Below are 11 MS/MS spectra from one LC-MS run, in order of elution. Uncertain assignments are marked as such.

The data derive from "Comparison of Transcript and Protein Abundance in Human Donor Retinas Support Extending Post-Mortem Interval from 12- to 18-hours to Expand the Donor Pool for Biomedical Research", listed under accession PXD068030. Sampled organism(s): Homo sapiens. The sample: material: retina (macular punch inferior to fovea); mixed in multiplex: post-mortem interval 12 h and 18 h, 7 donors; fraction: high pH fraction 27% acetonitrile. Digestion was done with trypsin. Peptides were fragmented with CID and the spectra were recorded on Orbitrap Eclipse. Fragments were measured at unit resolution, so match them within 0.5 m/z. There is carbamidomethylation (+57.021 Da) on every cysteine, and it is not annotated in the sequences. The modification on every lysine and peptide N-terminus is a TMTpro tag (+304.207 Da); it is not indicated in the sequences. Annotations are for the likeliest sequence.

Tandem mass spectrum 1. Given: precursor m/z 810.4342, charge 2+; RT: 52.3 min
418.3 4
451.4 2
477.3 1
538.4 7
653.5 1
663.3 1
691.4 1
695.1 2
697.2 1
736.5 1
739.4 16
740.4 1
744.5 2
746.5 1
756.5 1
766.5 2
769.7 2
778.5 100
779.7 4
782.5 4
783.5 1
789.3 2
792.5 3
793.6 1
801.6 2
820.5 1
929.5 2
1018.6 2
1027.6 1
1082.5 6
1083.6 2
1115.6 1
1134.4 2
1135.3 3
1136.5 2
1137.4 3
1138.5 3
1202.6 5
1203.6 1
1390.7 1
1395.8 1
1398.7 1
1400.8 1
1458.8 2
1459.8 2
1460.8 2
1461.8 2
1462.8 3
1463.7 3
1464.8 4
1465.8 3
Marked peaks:
418.3  b1+
451.4  y1+
538.4  y2+
782.5  y4-H2O+
792.5  a4+
801.6  prec-H2O++
820.5  b4+
1082.5  b6+
1083.6  b6+ isotope
1202.6  y7+
1203.6  y7+ isotope
Best hit: ISWEM[Oxidation]DSK (90%)
Modified residues: oxidation on M5 | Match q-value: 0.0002 | Neutral mass: 1618.854 Da

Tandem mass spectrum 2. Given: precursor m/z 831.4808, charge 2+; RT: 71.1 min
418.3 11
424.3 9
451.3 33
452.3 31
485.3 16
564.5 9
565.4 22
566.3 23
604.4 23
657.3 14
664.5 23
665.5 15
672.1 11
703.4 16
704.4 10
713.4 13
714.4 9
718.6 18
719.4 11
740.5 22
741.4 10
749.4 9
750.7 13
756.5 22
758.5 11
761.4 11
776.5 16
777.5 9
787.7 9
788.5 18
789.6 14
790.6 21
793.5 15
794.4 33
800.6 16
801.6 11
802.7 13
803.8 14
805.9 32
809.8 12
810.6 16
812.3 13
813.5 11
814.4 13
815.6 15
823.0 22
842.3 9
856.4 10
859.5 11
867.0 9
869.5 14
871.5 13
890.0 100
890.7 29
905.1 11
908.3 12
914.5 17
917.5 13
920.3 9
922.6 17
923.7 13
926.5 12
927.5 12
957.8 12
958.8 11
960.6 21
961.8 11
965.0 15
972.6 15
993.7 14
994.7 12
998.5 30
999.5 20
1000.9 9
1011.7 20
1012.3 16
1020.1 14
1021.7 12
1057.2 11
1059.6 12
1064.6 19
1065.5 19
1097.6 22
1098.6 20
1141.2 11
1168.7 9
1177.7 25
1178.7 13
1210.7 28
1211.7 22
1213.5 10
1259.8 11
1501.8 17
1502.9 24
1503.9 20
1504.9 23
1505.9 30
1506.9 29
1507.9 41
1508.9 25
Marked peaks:
424.3  a1+
485.3  y5+
565.4  b2+
664.5  b3+
740.5  y8+
741.4  y8+ isotope
793.5  b4+
869.5  y9+
922.6  b5+
923.7  b5+ isotope
993.7  b6+
998.5  y10+
999.5  y10+ isotope
1064.6  b7+
1097.6  y11+
1177.7  b8+
1178.7  b8+ isotope
1210.7  y12+
1211.7  y12+ isotope
Best hit: FLVEEAALPAAAR (90%)
Modified residues: only the fixed ones | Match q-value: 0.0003 | Neutral mass: 1660.947 Da

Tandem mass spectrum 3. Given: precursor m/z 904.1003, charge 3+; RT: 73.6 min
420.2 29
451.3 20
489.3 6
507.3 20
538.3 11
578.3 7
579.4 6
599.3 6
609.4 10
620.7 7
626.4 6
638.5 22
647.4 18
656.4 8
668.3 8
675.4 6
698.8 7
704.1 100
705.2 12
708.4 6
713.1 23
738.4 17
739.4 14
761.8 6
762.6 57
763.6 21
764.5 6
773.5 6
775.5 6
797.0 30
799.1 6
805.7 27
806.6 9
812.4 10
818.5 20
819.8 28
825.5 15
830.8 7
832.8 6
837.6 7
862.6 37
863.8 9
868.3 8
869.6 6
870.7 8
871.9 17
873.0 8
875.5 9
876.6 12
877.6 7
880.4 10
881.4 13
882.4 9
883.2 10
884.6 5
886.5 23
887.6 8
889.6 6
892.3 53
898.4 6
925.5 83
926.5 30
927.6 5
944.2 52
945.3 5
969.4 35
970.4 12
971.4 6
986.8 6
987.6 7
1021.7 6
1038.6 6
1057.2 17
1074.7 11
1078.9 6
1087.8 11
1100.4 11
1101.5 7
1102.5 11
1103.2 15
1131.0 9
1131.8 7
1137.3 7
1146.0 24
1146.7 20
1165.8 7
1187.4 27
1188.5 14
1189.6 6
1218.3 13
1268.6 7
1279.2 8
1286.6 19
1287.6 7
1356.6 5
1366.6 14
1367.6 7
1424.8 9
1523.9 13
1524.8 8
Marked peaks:
420.2  y4+
489.3  y5-H2O+
507.3  y5+
578.3  y6+
626.4  b3+
704.1  b11-H2O++
713.1  b11++
738.4  y7+
762.6  b12++
797.0  b13-H2O++
812.4  b5+
862.6  b14-H2O++
871.9  b14++
880.4  y8-H2O+
898.4  y8+
925.5  b6+
926.5  b6+ isotope
969.4  y9+
970.4  y9+ isotope
1100.4  y10+
1101.5  y10+ isotope
1102.5  b18++
1146.0  b19++
1187.4  y11+
1188.5  y11+ isotope
1218.3  b21++
1286.6  y12+
1287.6  y12+ isotope
1424.8  b11+
1523.9  b12+
1524.8  b12+ isotope
Best hit: SAYDALPSTTIVSMACCASGSTR (99%)
Modified residues: only the fixed ones | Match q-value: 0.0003 | Neutral mass: 2709.279 Da

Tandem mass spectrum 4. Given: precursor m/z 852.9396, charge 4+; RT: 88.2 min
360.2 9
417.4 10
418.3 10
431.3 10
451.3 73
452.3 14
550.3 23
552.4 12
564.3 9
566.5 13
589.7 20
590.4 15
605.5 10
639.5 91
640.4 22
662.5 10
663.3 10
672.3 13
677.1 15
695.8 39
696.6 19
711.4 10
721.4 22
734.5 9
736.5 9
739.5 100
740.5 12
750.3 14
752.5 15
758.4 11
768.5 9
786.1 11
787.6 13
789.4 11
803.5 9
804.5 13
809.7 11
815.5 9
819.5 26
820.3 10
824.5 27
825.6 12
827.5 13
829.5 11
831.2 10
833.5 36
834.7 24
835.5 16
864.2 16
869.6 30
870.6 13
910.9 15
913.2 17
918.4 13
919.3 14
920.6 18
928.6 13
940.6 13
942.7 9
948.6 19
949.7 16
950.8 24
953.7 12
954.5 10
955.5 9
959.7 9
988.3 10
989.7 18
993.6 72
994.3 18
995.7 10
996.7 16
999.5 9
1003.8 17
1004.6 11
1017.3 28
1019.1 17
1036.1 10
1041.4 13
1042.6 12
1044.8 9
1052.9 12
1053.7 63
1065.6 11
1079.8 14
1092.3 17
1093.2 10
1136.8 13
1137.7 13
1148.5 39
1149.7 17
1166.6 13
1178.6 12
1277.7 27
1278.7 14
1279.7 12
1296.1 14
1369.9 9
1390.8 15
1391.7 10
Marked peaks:
360.2  y3+
431.3  y4+
672.3  y6+
819.5  y7+ or b4+
948.6  b5+
950.8  b10++
989.7  y9+
1079.8  b12++
1136.8  y10+ or b13++
1166.6  y17++
Best hit: CQILEEQDFKEEDFGLFQLAGQR (90%)
Modified residues: only the fixed ones | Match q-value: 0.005 | Neutral mass: 3407.729 Da

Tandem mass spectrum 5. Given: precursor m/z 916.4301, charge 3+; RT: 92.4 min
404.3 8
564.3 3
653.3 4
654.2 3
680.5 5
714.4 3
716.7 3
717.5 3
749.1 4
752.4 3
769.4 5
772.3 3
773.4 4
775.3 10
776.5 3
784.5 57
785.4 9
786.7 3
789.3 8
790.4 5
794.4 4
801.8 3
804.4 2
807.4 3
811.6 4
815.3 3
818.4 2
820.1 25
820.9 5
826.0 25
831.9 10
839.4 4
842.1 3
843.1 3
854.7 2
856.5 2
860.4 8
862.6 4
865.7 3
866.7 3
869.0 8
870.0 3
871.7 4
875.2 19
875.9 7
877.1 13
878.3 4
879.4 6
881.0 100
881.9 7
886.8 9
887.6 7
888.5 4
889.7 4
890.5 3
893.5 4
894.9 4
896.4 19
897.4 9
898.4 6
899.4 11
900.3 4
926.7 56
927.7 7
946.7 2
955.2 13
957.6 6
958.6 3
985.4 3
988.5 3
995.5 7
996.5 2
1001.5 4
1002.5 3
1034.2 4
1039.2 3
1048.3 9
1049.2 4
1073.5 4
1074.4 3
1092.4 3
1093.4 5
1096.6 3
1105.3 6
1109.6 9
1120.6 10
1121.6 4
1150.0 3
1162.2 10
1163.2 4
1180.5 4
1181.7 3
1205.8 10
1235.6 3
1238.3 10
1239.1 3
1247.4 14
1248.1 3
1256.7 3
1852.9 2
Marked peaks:
404.3  b1+
653.3  y6+
680.5  b3+
775.3  b10-H2O++
784.5  b10++
794.4  b4+
820.1  b11++
839.4  y7+
877.1  b12++
879.4  y8-NH3+
896.4  y8+
897.4  y8+ isotope
926.7  b13++
955.2  b14++
957.6  b5+
958.6  b5+ isotope
995.5  y9+
996.5  y9+ isotope
1048.3  b15++
1109.6  y10+
1120.6  b6+
1121.6  b6+ isotope
1162.2  b17++
1180.5  y11+
1181.7  y11+ isotope
1205.8  b18++
1235.6  b7+
1247.4  b19-H2O++
Best hit: VYINYYDM[Oxidation]NAANVGWNNSTFA (90%)
Modified residues: oxidation on M8 | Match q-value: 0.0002 | Neutral mass: 2746.268 Da

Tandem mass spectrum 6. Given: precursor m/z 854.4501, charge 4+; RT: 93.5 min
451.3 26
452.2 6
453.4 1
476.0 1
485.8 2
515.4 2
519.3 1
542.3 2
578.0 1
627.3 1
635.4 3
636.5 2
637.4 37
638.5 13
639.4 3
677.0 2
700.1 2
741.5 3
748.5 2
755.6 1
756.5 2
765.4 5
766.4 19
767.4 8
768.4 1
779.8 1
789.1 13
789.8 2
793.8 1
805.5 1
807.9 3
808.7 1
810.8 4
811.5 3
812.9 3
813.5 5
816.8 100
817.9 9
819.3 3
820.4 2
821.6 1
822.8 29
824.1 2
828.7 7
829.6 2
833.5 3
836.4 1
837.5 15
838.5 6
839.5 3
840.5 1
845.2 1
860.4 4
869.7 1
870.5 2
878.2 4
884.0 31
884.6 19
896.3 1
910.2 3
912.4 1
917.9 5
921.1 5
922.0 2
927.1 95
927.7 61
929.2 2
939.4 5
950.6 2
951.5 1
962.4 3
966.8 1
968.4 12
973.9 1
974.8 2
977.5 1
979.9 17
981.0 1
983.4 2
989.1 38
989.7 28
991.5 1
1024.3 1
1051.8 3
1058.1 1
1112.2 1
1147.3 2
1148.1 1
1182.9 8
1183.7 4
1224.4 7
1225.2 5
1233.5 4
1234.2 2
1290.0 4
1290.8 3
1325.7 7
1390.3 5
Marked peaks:
451.3  y1+
452.2  y1+ isotope
637.4  y2+
638.5  y2+ isotope
766.4  y3+
767.4  y3+ isotope
789.1  b20+++
822.8  b21+++
833.5  b5+
837.5  y4+
838.5  y4+ isotope
884.0  b23+++
927.1  b24+++
950.6  y5+
951.5  y5+ isotope
989.1  b25+++
1051.8  y6+
1147.3  b19++
Best hit: VDTVNHLADELINSGHSDAATIAEWK (99%)
Modified residues: only the fixed ones | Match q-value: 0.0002 | Neutral mass: 3413.771 Da

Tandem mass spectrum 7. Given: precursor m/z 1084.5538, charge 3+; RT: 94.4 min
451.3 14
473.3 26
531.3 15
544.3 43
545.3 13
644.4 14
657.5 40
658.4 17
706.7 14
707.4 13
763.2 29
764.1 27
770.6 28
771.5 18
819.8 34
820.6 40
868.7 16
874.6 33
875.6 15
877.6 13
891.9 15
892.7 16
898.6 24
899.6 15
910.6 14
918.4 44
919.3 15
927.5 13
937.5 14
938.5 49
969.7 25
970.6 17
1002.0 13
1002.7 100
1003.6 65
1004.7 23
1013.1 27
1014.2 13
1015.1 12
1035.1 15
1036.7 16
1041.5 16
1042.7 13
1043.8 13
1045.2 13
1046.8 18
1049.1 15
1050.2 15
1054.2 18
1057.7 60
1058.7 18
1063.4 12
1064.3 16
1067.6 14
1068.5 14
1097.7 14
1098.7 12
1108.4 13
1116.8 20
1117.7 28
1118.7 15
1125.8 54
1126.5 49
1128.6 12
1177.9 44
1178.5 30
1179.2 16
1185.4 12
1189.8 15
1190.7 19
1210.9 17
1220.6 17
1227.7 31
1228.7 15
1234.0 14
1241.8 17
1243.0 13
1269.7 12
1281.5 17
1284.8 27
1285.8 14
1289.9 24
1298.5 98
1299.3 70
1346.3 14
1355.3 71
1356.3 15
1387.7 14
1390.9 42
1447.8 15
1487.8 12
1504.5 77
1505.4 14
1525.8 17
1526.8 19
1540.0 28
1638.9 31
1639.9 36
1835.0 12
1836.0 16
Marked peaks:
473.3  y4+
531.3  b2+
544.3  y5+
545.3  y5+ isotope
657.5  y6+
658.4  y6+ isotope
770.6  y7+
771.5  y7+ isotope
874.6  b5+
875.6  b5+ isotope
898.6  y8+
899.6  y8+ isotope
969.7  y9+
970.6  y9+ isotope
1002.7  b6+
1003.6  b6+ isotope
1013.1  y18++
1097.7  y10+
1125.8  y20++
1177.9  b18++
1189.8  y21++
1227.7  b8+
1228.7  b8+ isotope
1241.8  b19++
1284.8  b9+
1285.8  b9+ isotope
1298.5  b20++
1487.8  y13+
Best hit: LLTLEQPQGDSMM[Oxidation]TCEQAQLLANLAR (60%); else LLTLEQPQGDSM[Oxidation]MTCEQAQLLANLAR (35%)
Same sequence; the site is what is uncertain.
Neutral mass: 3250.640 Da

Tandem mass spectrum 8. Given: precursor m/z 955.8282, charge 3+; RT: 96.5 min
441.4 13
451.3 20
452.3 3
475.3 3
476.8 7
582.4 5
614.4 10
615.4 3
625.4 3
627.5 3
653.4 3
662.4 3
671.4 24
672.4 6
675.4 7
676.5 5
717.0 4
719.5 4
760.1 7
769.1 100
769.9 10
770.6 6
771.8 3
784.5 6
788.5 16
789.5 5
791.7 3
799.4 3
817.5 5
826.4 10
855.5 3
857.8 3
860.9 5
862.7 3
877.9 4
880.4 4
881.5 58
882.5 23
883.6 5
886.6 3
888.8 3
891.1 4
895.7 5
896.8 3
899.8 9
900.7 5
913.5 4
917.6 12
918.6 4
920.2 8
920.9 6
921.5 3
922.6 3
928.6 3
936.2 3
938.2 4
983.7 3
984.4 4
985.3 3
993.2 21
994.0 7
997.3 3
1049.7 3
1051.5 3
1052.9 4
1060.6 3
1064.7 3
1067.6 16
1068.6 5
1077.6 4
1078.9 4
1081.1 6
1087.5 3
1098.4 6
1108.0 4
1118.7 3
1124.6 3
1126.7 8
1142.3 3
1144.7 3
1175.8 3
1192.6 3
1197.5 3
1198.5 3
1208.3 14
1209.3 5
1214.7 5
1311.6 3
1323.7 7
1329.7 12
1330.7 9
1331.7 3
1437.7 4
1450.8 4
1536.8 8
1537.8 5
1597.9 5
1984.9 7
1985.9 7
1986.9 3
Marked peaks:
441.4  y5++
451.3  y1+
452.3  y1+ isotope
475.3  b2+
476.8  y6++
614.4  y2+
615.4  y2+ isotope
653.4  y3-H2O+
671.4  y3+
672.4  y3+ isotope
675.4  b4+
719.5  b10++
769.1  b11++
770.6  b5-H2O+
784.5  y4+
788.5  b5+
789.5  b5+ isotope
826.4  b12++
881.5  y5+
882.5  y5+ isotope
899.8  b13++
917.6  b6+
918.6  b6+ isotope
993.2  b15++
1067.6  y7+
1068.6  y7+ isotope
1077.6  b7+
1126.7  b18++
1192.6  b8+
1208.3  b19++
1214.7  y8+
1323.7  b9+
1329.7  y9+
1330.7  y9+ isotope
1437.7  b10+
1536.8  b11+
1537.8  b11+ isotope
1984.9  b15+
1985.9  b15+ isotope
Best hit: AVSIIECDMNVDFDAPLGYK (99%)
Modified residues: only the fixed ones | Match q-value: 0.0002 | Neutral mass: 2864.463 Da

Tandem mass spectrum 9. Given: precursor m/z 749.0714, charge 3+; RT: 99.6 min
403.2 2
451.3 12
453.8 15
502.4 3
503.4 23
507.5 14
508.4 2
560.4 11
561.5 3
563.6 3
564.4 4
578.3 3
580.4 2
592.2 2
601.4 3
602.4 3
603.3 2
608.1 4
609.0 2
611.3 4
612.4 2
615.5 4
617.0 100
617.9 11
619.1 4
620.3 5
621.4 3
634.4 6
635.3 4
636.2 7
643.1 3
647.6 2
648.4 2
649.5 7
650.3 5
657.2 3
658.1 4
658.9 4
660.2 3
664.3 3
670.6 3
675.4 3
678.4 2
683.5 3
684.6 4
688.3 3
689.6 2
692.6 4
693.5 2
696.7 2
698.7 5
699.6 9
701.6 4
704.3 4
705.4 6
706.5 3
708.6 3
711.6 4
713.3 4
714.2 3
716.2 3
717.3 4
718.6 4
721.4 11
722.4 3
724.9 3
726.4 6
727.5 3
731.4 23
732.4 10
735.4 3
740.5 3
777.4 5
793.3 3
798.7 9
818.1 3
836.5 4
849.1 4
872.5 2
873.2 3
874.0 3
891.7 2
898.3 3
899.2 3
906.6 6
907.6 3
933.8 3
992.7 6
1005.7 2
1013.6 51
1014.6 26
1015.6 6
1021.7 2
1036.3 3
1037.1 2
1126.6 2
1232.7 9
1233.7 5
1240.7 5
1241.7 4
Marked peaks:
403.2  y3+
453.8  b5++
502.4  y4+
503.4  b6++
507.5  y8++
560.4  b2-H2O+ or b7++
615.5  y5+
617.0  b8++
649.5  b3+
777.4  b4+
906.6  b5+
907.6  b5+ isotope
1005.7  b6+
1013.6  y8+
1014.6  y8+ isotope
1232.7  b8+
1233.7  b8+ isotope
1240.7  y10+
1241.7  y10+ isotope
Best hit: CLAQEVNIPDWIVDLR (99%)
Modified residues: only the fixed ones | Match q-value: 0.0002 | Neutral mass: 2244.192 Da

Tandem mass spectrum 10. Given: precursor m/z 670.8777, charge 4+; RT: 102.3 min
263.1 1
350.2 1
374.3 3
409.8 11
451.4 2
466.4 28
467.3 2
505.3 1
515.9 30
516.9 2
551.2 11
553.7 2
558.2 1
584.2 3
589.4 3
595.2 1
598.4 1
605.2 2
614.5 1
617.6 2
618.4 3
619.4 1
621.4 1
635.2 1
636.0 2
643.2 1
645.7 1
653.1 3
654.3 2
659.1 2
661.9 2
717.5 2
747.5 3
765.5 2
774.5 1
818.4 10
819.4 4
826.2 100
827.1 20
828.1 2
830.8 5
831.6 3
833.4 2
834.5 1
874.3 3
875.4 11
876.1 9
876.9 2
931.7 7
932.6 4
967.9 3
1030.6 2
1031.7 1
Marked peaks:
409.8  b5++
466.4  b6++
515.9  b7++
551.2  y14+++
584.2  y15+++
618.4  b3+
619.4  b3+ isotope
747.5  b4+
818.4  b5+
819.4  b5+ isotope
826.2  y14++
875.4  y15++
931.7  b6+
932.6  b6+ isotope
967.9  y17++
Best hit: EALEALVPVTIEVEVPFDLHR (90%)
Modified residues: only the fixed ones | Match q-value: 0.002 | Neutral mass: 2679.482 Da

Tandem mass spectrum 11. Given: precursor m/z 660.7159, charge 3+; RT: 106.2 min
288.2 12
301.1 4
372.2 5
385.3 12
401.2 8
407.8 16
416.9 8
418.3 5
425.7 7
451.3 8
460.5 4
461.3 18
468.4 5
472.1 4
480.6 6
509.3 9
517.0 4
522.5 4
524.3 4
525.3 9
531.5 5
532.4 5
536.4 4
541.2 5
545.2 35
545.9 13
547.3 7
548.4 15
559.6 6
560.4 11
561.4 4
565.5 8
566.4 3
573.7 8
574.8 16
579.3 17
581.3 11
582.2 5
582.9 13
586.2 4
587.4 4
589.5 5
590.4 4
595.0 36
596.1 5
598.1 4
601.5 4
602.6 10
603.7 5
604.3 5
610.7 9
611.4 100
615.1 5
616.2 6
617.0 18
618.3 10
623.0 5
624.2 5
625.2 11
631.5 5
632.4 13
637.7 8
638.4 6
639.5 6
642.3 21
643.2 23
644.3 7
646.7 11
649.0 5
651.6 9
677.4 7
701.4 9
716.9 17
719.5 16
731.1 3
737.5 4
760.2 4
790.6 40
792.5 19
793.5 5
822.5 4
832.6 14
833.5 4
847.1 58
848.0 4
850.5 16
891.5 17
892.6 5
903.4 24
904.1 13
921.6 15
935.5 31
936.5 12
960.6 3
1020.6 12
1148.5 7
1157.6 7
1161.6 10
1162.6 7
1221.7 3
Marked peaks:
288.2  y2+
401.2  y3+
545.2  b7++
548.4  y4+
574.8  y9++
595.0  b8++
618.3  b3+
631.5  y10++
677.4  y5+
701.4  b4-H2O+
716.9  b10++
719.5  b4+
790.6  b11++
792.5  y6+
793.5  y6+ isotope
832.6  b5+
833.5  b5+ isotope
847.1  b12++
891.5  y7+
892.6  y7+ isotope
903.4  b13++
960.6  b6+
1020.6  y8+
1148.5  y9+
Best hit: SLLTIQEVDEFLLR (90%)
Modified residues: only the fixed ones | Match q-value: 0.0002 | Neutral mass: 1979.126 Da